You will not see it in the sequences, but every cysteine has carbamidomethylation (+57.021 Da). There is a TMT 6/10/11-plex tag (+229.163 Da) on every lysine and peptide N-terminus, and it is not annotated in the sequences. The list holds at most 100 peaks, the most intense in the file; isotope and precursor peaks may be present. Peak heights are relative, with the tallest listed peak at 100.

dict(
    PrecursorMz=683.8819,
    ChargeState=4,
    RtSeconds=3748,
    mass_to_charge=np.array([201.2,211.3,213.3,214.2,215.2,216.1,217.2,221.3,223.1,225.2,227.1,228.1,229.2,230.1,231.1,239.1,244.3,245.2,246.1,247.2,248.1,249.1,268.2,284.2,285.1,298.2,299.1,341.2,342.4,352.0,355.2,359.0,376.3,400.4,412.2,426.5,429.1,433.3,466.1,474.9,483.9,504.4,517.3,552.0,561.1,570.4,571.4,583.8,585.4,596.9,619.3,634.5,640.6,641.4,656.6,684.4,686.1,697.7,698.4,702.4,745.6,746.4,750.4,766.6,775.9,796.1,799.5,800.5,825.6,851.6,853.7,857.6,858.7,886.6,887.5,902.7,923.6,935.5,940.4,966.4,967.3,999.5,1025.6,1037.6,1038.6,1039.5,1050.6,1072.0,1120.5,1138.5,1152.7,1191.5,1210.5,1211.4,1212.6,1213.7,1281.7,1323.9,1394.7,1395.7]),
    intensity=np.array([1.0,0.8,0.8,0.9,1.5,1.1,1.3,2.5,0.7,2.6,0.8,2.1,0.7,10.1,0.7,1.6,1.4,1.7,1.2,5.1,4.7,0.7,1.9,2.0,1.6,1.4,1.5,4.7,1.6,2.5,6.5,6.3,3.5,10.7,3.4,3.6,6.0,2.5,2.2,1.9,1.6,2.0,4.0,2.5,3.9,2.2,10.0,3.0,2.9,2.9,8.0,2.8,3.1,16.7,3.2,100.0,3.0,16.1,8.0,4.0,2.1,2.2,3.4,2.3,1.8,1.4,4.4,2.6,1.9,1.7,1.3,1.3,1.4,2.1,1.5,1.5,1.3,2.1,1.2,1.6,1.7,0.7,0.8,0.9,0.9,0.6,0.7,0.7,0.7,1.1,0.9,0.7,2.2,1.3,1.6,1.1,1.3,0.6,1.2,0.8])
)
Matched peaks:
376.3 y1 +K
504.4 y2 +Q
702.4 y4 +PT
352.0 y4^2+
799.5 y5 +P
400.4 y5^2+
886.6 y6 +S
999.5 y7 +L
619.3 b5
750.4 b6 +M
966.4 b8 +TD
1037.6 b9 +A
1138.5 b10 +T
1120.5 b10-H2O
1191.5 b11-H2O
766.6 b14-H2O^2+
858.7 b16-H2O^2+
800.5 y5 iso1
Top candidate: GFGGAMTDATALNILALSPPTQK
Conf.: secure, 99%
Monoisotopic mass: 2731.4984 Da
Error: +0.0 ppm
Explained intensity: 14%
Bonds covered: 11 of 22
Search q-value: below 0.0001
Protein match: Lysosomal acid glucosylceramidase (Gba1, P17439)

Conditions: The biological material was derived from Mus musculus. Protein digestion was performed with trypsin. Instrument: Orbitrap Eclipse. Expect fragment mass errors of up to 0.5 m/z.